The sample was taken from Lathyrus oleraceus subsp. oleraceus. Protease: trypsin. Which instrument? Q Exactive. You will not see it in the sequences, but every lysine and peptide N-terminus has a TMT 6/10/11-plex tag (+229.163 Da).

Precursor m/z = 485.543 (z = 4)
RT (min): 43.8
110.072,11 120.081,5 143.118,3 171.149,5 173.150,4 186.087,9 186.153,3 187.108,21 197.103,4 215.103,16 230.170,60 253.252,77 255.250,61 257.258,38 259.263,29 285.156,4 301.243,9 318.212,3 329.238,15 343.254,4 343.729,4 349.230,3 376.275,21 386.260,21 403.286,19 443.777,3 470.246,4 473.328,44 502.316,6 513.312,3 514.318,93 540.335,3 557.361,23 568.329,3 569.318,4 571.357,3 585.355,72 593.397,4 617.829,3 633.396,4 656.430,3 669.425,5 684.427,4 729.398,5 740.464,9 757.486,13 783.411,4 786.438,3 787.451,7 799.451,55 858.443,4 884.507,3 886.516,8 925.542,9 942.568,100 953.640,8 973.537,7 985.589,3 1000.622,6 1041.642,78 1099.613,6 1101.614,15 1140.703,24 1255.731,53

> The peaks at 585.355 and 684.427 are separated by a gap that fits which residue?
The match is valine (V): gap 99.072, residue mass 99.068.

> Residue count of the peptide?
15 amino acid residues.

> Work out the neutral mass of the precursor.
1938.143 Da, where the mass equals 4 times (m/z − 1.00728).

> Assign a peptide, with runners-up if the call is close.
VGQAVDVVGQAGRPK
ID confidence: confident, 99%
Could also be: nothing close

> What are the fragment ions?
186.087	internal GQ
187.108	internal VD-CO
215.103	internal VD
230.170	cleaved tag
285.156	internal VGQ
301.243	a_1
329.238	b_1
343.729	y_4++
376.275	y_1
386.260	b_2
473.328	y_2
514.318	b_3
557.361	a_4
568.329	b_4-NH3
585.355	b_4
656.430	a_5
669.425	y_4-NH3
684.427	b_5
740.464	y_5-NH3
757.486	y_5
799.451	b_6
925.542	y_7-NH3
942.568	y_7
1041.642	y_8
1140.703	y_9
1255.731	y_10

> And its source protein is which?
26S proteasome non-ATPase regulatory subunit 2 homolog (KIW84_073756, A0A9D4VQC8, Pisum sativum), residues 823 to 837.

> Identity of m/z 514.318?
mz=514.318; ion=b_3; description=the first 3 residues (VGQ), charge 1+

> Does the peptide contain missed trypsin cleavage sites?
No, none.

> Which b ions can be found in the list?
b1, b2, b3, b4, b5 and b6.